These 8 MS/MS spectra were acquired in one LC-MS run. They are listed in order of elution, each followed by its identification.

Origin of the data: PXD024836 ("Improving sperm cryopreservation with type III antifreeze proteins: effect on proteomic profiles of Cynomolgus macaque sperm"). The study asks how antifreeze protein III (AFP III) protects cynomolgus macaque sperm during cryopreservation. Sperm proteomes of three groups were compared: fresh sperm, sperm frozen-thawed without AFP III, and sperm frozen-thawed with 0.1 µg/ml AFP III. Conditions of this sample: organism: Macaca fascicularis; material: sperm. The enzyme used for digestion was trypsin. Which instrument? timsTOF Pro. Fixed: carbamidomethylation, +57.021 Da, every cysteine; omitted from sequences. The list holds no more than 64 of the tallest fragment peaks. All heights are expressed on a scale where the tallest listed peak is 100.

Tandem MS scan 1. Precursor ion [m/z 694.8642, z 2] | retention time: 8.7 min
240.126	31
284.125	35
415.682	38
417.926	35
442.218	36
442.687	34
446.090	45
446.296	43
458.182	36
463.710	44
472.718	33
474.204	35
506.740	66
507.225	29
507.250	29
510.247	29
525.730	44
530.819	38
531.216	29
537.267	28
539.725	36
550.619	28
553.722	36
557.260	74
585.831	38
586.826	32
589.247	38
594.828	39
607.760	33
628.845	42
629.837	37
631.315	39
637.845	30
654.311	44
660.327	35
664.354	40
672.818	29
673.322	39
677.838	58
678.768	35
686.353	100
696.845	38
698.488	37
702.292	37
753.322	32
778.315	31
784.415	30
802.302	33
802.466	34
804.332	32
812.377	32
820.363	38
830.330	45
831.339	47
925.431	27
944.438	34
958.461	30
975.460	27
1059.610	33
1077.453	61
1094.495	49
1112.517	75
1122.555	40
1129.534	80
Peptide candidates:
#1 NSEKENQLSVIK (90%)
Elemental formula: C58H101N17O22
Calculated monoisotopic mass: 1387.7307 Da
Share of listed intensity explained: 24%
Labelled peaks: 415.682 (b7²⁺); 446.296 (y4); 463.710 (b8-NH3²⁺); 506.740 (b9-H2O²⁺); 507.225 (b9-NH3²⁺); 628.845 (y11-H2O²⁺); 637.845 (y11²⁺); 686.353 (parent-NH3²⁺); 702.292 (b6); 925.431 (b8-H2O); 1112.517 (b10-NH3); 1129.534 (b10)

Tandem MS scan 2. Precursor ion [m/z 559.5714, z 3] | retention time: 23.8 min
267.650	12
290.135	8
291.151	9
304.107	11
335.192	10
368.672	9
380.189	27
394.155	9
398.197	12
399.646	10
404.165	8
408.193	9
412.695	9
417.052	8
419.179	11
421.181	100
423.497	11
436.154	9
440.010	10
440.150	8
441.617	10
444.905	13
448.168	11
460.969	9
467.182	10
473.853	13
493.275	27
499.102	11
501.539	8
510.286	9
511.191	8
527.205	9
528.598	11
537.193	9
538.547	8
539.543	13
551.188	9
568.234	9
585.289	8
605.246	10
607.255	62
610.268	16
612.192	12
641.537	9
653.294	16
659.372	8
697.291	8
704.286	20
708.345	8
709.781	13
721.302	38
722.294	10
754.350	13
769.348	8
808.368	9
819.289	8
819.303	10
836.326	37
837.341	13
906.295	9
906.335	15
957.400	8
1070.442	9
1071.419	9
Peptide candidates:
#1 IEHICTSDNWMDR (99%)
Elemental formula: C69H105N21O24S2
Calculated monoisotopic mass: 1675.7083 Da
Share of listed intensity explained: 44%
Labelled peaks: 368.672 (b6-H2O²⁺); 380.189 (b3); 421.181 (y3); 493.275 (b4); 527.205 (b9-NH3²⁺); 607.255 (y4); 653.294 (b5); 704.286 (y5-NH3); 721.302 (y5); 754.350 (b6); 819.303 (y6-NH3); 836.326 (y6); 906.335 (y7-NH3); 1070.442 (b9)

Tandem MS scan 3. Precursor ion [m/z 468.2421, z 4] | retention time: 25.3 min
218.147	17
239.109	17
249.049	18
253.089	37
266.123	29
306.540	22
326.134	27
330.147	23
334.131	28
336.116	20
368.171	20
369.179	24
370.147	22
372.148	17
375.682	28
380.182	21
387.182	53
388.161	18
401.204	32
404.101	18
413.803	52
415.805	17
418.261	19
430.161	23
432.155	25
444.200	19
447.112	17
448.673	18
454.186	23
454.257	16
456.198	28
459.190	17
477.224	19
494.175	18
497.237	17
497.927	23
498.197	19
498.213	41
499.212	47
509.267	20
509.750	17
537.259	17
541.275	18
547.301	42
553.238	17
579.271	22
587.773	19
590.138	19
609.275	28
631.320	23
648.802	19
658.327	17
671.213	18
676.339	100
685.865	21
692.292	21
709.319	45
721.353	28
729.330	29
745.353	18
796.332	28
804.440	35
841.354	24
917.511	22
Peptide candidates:
#1 IMTHQVDQLKEEISAK (90%)
Elemental formula: C80H136N22O27S
Calculated monoisotopic mass: 1868.9666 Da
Share of listed intensity explained: 17%
Labelled peaks: 218.147 (y2); 418.261 (y4); 477.224 (b8²⁺); 547.301 (y5); 658.327 (y6-H2O); 676.339 (y6); 804.440 (y7); 917.511 (y8)

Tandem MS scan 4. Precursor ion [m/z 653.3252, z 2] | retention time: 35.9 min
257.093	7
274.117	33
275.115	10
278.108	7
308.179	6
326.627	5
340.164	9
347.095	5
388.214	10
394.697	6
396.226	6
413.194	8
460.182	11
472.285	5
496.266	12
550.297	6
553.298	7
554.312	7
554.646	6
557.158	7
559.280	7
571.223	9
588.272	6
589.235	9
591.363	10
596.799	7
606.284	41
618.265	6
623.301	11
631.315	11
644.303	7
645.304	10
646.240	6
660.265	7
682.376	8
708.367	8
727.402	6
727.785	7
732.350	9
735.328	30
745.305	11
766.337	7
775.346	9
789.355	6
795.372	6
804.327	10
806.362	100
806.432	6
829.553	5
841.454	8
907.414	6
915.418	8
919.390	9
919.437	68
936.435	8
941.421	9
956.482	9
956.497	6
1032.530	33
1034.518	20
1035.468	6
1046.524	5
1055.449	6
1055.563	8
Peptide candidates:
#1 LCIIAECGELK (99%)
Elemental formula: C55H96N14O18S2
Calculated monoisotopic mass: 1304.6468 Da
Share of listed intensity explained: 42%
Labelled peaks: 274.117 (b2); 460.182 (int. CGEL); 588.272 (y5-H2O); 606.284 (y5); 735.328 (y6); 806.362 (y7); 919.437 (y8); 1032.530 (y9)

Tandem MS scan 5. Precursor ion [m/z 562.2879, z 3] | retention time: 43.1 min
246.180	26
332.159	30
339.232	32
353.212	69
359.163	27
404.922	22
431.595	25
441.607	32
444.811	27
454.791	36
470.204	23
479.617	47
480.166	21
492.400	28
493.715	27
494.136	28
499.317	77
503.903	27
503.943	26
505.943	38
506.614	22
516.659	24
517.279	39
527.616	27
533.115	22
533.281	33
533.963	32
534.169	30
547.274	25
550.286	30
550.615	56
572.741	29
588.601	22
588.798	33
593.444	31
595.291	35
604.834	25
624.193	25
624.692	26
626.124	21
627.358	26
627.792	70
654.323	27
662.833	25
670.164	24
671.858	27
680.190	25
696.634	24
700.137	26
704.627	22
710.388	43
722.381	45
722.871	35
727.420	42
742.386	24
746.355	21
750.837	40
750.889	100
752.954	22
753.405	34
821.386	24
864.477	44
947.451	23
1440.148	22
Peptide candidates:
#1 SPGTAM(+15.99)IFHDIPGVVK (90%)
Elemental formula: C76H121N19O22S
Calculated monoisotopic mass: 1683.8654 Da
Share of listed intensity explained: 21%
Labelled peaks: 246.180 (y2); 499.317 (y5); 533.281 (y15³⁺); 671.858 (y12²⁺); 722.381 (y13²⁺); 727.420 (y7); 742.386 (y14-NH3²⁺); 750.889 (y14²⁺); 821.386 (b8); 864.477 (y8)

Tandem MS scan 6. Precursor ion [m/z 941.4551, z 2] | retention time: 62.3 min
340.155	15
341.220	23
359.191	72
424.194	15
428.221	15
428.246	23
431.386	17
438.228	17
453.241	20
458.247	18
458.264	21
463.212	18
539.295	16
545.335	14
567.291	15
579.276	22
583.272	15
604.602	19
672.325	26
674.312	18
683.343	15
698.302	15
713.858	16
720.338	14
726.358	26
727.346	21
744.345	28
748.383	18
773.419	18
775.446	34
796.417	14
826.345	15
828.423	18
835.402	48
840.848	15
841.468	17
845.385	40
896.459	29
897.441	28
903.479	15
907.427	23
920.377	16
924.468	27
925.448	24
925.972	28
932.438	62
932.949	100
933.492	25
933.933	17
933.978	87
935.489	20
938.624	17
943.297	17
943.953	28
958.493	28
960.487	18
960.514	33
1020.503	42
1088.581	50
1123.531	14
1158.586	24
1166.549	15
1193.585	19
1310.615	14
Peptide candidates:
#1 QVLSFDAYLEEEVPDK (90%)
Elemental formula: C85H128N18O30
Calculated monoisotopic mass: 1880.9044 Da
Share of listed intensity explained: 29%
Labelled peaks: 341.220 (b3); 359.191 (y3); 428.246 (b4); 458.264 (y4); 672.325 (b6-H2O); 744.345 (b7-NH3); 845.385 (y7); 907.427 (b8-NH3); 932.438 (parent-H2O²⁺); 932.949 (parent-NH3²⁺); 1020.503 (b9-NH3)

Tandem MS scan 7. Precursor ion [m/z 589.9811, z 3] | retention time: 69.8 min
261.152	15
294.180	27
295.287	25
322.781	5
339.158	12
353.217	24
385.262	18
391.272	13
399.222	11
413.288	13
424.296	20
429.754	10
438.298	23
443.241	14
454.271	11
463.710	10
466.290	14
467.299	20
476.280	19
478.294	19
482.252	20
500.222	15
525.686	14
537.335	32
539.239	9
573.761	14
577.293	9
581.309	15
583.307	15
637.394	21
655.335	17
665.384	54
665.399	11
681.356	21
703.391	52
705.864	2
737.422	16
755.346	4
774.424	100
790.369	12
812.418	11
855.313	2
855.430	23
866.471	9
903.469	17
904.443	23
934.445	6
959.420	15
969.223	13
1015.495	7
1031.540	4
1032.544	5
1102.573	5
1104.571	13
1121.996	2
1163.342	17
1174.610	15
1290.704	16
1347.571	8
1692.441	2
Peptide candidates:
#1 AEPALLAAQEALDTLNK (90%)
Elemental formula: C77H130N20O27
Calculated monoisotopic mass: 1766.9414 Da
Share of listed intensity explained: 28%
Labelled peaks: 261.152 (y2); 443.241 (y8-H2O²⁺); 482.252 (b5); 537.335 (int. PALLAA); 703.391 (y6); 737.422 (b8); 774.424 (y7); 903.469 (y8); 1031.540 (y9); 1032.544 (y9 M+1); 1102.573 (y10)

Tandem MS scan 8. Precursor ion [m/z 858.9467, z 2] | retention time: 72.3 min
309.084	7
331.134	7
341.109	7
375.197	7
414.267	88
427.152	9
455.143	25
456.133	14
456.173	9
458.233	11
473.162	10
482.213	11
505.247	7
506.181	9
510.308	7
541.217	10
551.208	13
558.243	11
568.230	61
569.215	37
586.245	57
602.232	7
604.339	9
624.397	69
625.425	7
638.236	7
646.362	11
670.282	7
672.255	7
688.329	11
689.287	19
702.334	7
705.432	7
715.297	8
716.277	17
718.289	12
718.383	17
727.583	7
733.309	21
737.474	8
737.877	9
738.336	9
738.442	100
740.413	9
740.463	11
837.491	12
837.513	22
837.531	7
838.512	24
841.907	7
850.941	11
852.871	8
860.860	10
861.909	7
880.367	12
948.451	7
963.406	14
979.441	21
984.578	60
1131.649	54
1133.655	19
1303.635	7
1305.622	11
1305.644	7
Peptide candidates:
#1 ENDNLFFVNPIPLGK (99%)
Elemental formula: C80H121N19O23
Calculated monoisotopic mass: 1715.8883 Da
Share of listed intensity explained: 63%
Labelled peaks: 341.109 (b3-H2O); 375.197 (int. NLF); 414.267 (y4); 455.143 (b4-H2O); 456.133 (b4-NH3); 458.233 (int. FVNP); 473.162 (b4); 558.243 (a5); 568.230 (b5-H2O); 569.215 (b5-NH3); 586.245 (b5); 624.397 (y6); 715.297 (b6-H2O); 716.277 (b6-NH3); 733.309 (b6); 738.442 (y7); 837.513 (y8); 880.367 (b7); 979.441 (b8); 984.578 (y9); 1131.649 (y10); 1303.635 (b11)